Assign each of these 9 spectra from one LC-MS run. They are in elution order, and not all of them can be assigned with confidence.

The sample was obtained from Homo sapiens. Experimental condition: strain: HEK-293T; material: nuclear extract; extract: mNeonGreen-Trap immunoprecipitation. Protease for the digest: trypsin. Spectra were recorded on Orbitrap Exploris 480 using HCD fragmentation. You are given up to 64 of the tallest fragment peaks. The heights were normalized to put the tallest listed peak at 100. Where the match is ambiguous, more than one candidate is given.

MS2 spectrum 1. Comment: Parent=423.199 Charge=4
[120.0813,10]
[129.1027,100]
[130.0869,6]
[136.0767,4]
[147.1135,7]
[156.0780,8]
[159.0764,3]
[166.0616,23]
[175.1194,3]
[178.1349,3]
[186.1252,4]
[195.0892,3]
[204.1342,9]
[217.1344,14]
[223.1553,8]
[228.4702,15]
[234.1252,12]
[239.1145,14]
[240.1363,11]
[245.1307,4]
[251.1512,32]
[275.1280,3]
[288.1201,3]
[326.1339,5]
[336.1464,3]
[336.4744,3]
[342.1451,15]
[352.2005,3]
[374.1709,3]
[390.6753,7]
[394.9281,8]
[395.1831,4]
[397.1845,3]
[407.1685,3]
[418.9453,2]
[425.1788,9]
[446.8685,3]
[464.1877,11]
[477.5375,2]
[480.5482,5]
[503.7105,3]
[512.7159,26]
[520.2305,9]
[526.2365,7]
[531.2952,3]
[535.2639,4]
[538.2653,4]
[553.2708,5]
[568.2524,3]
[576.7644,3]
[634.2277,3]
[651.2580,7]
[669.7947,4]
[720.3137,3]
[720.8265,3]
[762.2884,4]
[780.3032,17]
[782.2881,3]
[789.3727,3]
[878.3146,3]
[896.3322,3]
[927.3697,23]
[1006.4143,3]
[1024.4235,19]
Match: IHTGEKPYQCPECGK (confidence 99%)
Elemental formula: C72H112N20O23S2
Explained peaks: y1 147.11, y2 204.13, y8 927.37, y8 2+ 464.19, y9 1024.42, y9 2+ 512.72, y10 2+ 576.76, y12 2+ 669.79, y12 3+ 446.87, y13 2+ 720.31, y13 3+ 480.55, y14 3+ 526.24, y14 4+ 394.93, b2 251.15, b3 352.20, b5 538.27, y1-H2O 129.10, y1-NH3 130.09, y2-H2O 186.13, y9-H2O 1006.41, y9-H2O 2+ 503.71, y10-NH3 2+ 568.25, a2 223.16, parent-NH3 4+ 418.95, internal-TGE 288.12, internal-HTGE 425.18, immonium Y 136.08

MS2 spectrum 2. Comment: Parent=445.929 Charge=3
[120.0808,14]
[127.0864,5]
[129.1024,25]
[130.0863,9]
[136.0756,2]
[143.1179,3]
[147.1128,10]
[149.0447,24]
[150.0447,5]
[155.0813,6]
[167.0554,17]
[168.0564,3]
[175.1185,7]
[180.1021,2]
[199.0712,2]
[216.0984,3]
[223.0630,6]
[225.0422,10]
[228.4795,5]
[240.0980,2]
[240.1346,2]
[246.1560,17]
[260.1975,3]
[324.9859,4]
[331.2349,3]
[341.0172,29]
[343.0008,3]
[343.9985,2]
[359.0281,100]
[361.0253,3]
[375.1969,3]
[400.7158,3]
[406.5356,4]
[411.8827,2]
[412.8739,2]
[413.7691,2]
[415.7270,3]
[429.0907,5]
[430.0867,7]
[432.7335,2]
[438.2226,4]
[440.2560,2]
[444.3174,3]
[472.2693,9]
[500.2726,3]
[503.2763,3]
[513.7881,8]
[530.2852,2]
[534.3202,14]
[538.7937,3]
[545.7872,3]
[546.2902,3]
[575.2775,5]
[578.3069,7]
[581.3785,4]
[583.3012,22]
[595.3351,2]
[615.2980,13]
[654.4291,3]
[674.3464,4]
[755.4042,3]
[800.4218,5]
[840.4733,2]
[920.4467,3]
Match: KQQQELHLALK (confidence 90%)
Elemental formula: C59H102N18O17
Explained peaks: y1 147.11, y2 260.20, y3 331.23, y4 444.32, y5 581.38, b6 755.40, b8 2+ 503.28, b9 2+ 538.79, b10 2+ 595.34, y1-H2O 129.10, y1-NH3 130.09, b2-NH3 240.13, b2-H2O 2+ 120.08, b7-NH3 2+ 438.22, b9-NH3 2+ 530.29, parent-NH3 3+ 440.26

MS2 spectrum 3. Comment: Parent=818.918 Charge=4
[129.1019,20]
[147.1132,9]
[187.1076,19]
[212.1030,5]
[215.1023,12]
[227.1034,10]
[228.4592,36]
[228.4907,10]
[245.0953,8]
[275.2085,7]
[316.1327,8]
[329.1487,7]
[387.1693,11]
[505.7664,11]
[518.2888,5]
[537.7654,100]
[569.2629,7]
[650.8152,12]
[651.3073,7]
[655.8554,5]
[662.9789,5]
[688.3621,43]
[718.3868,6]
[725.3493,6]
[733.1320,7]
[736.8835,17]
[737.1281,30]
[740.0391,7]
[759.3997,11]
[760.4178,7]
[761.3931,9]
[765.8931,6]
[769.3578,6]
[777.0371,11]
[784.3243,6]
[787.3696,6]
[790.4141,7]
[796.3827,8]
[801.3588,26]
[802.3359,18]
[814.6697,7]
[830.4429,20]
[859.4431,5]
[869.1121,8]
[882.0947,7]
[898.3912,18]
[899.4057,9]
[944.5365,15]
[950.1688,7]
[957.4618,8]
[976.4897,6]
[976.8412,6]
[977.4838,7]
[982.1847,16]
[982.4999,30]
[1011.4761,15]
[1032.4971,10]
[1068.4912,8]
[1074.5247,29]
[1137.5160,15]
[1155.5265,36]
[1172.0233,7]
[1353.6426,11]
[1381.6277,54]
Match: DVNPGGKEETPGQRPAVTETHQLAELNEKK (confidence 90%)
Elemental formula: C138H226N42O50
Explained peaks: y1 147.11, y2 275.21, y4 518.29, y6 760.42, y8 944.54, y11 2+ 655.86, y23 3+ 869.11, y27 3+ 982.18, y27 4+ 736.88, b2 215.10, b3 329.15, b20 2+ 1032.50, b22 3+ 777.04, y1-H2O 129.10, b7-NH3 651.31, a2 187.11, parent-NH3 4+ 814.67, y27 4+ 13C 737.13
Further peaks fit a co-eluting peptide: ARGPEEEEIGSPEPM[Oxidation]AAPASASQK [z=3] - y7 688.36, y8 759.40, b8 898.39, b9 1011.48, b10 1068.49, y11 1074.52, b11 1155.53, b13 1381.63

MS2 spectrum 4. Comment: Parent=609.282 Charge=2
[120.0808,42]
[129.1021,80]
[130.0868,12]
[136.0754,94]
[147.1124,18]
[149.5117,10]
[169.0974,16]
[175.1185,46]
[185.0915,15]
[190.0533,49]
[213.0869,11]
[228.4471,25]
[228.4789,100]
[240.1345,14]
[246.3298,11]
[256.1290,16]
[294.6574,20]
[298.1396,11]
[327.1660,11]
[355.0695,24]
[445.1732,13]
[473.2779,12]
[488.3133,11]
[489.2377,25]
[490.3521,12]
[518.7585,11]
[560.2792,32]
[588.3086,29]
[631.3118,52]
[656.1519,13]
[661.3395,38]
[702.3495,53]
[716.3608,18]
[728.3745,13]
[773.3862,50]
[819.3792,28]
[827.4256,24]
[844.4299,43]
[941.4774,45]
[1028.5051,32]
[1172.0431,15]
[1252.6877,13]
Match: [Acetyl]-M[Oxidation]SPAAAAAGAGER (confidence 99%)
Elemental formula: C48H80N16O19S
Explained peaks: y1 175.12, y5 489.24, y6 560.28, y7 631.31, y8 702.35, y9 773.39, y10 844.43, y11 941.48, y12 1028.51, b1 190.05, b4 445.17, b2-CH4SO 213.09, internal-PAA 240.13, internal-SPA 256.13, internal-SPAA 327.17

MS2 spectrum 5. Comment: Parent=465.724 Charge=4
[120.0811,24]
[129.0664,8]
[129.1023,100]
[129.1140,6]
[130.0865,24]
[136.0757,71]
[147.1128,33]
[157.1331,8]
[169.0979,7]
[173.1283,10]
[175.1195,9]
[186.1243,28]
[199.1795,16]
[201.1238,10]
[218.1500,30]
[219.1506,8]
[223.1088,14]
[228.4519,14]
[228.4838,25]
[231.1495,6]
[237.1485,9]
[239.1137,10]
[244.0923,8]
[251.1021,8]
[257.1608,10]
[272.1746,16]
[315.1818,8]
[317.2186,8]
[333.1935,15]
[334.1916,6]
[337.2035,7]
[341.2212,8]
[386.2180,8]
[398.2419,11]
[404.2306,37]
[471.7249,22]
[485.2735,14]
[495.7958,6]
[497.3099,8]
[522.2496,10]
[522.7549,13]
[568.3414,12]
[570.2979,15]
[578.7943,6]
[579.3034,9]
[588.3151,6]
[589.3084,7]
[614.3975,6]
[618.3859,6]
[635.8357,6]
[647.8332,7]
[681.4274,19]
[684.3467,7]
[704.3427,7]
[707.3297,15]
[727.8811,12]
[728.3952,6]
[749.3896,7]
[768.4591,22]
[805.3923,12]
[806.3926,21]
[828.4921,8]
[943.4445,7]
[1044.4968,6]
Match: KGADIM[Oxidation]YTGTVDCWRK (confidence 90%)
Elemental formula: C80H126N22O25S2
Explained peaks: y1 147.11, y5 707.33, y6 806.39, b2 186.12, b3 257.16, b5 485.27, y1-H2O 129.10, y1-NH3 130.09, b2-NH3 169.10, b3-H2O 2+ 120.08, internal-GAD 244.09, immonium R 129.11, immonium Y 136.08
Further peaks fit a co-eluting peptide: YSLAVGPPK [z=2] - b2 251.10, y3 341.22, y4 398.24, y5 497.31, y6 568.34, y7 681.43, y8 768.46

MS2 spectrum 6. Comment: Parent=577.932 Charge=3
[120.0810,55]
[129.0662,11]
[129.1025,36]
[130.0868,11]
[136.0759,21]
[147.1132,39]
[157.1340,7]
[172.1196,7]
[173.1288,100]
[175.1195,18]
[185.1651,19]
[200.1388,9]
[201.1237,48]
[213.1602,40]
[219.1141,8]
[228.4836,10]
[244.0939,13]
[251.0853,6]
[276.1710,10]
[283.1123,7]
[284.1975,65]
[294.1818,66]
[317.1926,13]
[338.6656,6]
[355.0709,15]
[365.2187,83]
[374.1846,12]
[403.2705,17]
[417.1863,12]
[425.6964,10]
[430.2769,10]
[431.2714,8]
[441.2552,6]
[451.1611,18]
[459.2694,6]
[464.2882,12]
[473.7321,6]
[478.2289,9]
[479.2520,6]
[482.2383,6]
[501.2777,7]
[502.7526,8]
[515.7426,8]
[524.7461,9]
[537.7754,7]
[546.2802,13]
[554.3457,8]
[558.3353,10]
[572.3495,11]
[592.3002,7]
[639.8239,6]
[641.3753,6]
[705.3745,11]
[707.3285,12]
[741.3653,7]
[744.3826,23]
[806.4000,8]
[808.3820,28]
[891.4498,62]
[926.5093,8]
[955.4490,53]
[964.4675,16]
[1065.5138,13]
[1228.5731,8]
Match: GADIM[Oxidation]YTGTVDCWRK (confidence 90%)
Elemental formula: C74H114N20O24S2
Explained peaks: y1 147.11, y4 592.30, y5 707.33, y6 806.40, y8 964.47, y9 1065.51, y10 1228.57, b2 129.07, b3 244.09, y1-H2O 129.10, y1-NH3 130.09, y8-H2O 2+ 473.73, y9-NH3 2+ 524.75, immonium Y 136.08

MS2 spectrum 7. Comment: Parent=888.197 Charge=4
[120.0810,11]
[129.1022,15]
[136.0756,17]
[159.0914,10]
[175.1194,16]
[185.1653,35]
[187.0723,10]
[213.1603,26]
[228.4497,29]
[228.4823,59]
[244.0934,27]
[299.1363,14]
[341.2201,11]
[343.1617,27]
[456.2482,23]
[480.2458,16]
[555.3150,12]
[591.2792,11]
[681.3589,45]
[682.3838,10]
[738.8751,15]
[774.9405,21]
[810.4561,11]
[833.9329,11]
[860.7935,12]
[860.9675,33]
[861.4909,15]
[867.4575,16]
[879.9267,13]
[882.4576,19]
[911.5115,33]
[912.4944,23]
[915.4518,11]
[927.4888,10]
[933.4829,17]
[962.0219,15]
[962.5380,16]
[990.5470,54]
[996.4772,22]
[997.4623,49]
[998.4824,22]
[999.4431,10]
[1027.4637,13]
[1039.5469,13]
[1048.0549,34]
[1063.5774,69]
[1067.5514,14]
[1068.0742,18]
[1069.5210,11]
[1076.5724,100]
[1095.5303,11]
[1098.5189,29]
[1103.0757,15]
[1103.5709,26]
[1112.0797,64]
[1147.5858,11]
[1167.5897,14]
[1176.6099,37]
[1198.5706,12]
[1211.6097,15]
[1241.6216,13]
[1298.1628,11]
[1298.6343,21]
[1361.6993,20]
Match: LVQDVANNTNEEAGDGTTTATVLARSIAKEGFEK (confidence 99%)
Elemental formula: C149H245N43O57
Explained peaks: y4 480.25, y14 2+ 774.94, y15 2+ 810.46, y16 2+ 860.97, y17 2+ 911.51, y18 2+ 962.02, y19 2+ 990.55, y20 2+ 1048.05, y21 2+ 1076.57, y22 2+ 1112.08, y23 2+ 1176.61, y25 2+ 1298.16, b2 213.16, b3 341.22, b4 456.25, b5 555.32, b10 1069.52, b11 1198.57, y1-H2O 129.10, y5-H2O 591.28, y20-NH3 2+ 1039.55, y21-H2O 2+ 1067.55, y22-H2O 2+ 1103.08, y22-NH3 2+ 1103.57, y23-H2O 2+ 1167.59, a2 185.17, internal-EG 187.07, internal-QD 244.09, internal-VQD 343.16, immonium F 120.08

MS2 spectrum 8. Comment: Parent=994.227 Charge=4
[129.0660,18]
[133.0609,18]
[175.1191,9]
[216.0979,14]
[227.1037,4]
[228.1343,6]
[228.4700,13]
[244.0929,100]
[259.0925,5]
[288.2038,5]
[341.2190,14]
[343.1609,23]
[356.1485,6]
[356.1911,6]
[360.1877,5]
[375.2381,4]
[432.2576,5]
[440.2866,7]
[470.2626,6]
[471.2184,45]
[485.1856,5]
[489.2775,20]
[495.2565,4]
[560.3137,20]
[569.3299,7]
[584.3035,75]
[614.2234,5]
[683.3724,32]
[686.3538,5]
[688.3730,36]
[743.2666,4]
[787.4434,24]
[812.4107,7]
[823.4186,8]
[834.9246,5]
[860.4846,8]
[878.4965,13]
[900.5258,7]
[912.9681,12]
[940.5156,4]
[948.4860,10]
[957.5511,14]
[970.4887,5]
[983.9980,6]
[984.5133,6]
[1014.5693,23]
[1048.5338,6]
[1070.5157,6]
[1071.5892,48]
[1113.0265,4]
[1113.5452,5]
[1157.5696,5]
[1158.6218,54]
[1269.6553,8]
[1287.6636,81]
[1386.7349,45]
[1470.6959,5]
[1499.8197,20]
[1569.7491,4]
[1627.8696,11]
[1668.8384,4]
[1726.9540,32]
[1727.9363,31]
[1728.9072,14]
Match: STVFKTTIPEEEEEEEEAAGVVVEEELFHQQGTPR (confidence 90%)
Elemental formula: C172H265N43O65
Explained peaks: y1 175.12, y6 686.35, y7 823.42, y8 970.49, y12 1470.70, y13 1569.75, y14 1668.84, y14 2+ 834.92, y16 2+ 912.97, y17 2+ 948.49, y18 2+ 984.00, y19 2+ 1048.53, y28 3+ 1070.52, b8 878.50, y3-NH3 356.19, b8-H2O 860.48, b9-H2O 957.55

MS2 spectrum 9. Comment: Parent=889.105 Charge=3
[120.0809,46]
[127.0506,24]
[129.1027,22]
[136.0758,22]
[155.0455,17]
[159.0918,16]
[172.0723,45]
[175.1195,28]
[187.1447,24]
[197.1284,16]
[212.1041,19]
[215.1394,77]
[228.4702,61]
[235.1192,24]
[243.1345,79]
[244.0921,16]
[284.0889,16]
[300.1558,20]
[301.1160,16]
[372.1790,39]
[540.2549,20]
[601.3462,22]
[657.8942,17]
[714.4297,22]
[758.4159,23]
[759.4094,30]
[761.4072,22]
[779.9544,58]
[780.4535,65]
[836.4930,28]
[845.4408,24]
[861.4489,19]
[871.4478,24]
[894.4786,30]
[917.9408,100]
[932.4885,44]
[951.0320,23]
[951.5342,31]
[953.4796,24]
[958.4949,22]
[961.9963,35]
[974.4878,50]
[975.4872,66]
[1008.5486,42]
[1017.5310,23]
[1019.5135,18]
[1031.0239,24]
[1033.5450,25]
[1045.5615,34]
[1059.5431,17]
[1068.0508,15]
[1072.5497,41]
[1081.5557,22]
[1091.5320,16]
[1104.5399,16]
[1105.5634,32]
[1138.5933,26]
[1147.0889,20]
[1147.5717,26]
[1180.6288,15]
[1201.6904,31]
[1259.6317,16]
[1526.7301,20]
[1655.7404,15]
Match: LEELDALLLEEETVDREQPHWT (confidence 60%)
Explained peaks: y4 540.25, y13 1655.74, y19 2+ 1147.57, b2 243.13, b3 372.18, a2 215.14, immonium W 159.09